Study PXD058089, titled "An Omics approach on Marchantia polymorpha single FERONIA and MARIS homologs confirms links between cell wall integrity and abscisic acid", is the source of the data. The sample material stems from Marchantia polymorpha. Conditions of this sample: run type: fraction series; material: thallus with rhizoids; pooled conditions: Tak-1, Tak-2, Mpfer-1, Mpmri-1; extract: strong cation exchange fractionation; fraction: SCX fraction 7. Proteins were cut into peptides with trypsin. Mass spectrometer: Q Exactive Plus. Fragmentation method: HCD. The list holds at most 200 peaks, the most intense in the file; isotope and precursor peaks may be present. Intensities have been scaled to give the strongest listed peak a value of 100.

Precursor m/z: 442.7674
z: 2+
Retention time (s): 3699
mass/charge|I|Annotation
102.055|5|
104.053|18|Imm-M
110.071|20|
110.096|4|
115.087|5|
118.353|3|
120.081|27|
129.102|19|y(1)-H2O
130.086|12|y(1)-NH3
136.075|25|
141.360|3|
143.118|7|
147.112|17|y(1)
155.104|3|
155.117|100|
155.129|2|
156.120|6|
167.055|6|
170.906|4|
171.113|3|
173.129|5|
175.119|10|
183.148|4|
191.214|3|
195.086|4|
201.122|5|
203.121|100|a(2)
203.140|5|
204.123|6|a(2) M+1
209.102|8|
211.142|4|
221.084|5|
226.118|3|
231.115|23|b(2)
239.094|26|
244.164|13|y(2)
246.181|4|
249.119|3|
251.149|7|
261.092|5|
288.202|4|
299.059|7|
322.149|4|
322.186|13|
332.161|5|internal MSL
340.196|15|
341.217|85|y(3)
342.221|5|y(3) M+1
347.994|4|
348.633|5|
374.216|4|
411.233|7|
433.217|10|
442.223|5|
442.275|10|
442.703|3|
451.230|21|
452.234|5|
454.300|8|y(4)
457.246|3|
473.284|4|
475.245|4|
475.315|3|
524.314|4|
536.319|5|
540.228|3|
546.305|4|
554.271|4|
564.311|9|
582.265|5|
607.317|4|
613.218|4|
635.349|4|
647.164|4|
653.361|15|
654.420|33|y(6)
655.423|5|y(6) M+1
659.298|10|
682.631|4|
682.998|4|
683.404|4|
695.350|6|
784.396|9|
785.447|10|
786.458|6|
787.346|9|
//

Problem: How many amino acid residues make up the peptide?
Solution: The peptide is 8 residues long.

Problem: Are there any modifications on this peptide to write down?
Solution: Modifications to report: none.

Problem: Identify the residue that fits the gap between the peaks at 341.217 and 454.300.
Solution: Taking the difference yields 113.083, in agreement with leucine or isoleucine (L/I), residue mass 113.084.

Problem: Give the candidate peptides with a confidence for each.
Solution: VMSLLPPK
Probability correct: 99%
Also possible: none

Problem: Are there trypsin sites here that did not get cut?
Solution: Missed cleavages: none.

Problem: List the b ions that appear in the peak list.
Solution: b2.

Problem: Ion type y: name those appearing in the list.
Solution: y1, y2, y3, y4 and y6.